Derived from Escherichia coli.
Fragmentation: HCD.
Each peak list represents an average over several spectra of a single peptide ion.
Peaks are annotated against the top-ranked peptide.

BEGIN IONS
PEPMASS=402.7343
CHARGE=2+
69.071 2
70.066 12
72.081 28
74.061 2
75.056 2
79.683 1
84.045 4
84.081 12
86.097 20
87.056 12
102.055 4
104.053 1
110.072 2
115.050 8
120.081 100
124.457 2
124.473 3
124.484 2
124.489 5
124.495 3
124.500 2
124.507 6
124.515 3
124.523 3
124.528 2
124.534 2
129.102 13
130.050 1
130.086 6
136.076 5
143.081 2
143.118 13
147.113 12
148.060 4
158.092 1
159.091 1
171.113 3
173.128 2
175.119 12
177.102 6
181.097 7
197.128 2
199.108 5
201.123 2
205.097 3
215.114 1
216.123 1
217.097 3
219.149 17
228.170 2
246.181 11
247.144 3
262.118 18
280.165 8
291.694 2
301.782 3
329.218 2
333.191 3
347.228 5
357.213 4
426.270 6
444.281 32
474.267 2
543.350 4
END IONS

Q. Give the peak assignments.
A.
ion	m/z
y1+	147.113
y2+	246.181
y3+	347.228
y4+	444.281
y5+	543.350
b2+	115.050
b3+	262.118
y1-H2O+	129.102
y1-NH3+	130.086
y2-H2O+	228.170
y3-H2O+	329.218
y4-H2O+	426.270
a2+	87.056
int. PT-CO	171.113
int. TV-CO	173.128
int. GF-CO	177.102
int. PT-H2O	181.097
int. VP	197.128
int. PT	199.108
int. TV	201.123
int. GF	205.097
int. FV-CO	219.149
int. FV	247.144
immonium P	70.066
immonium V	72.081
immonium T	74.061
immonium K-NH3	84.081
immonium F	120.081

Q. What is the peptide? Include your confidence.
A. {"GGFVPTVK": "99%"}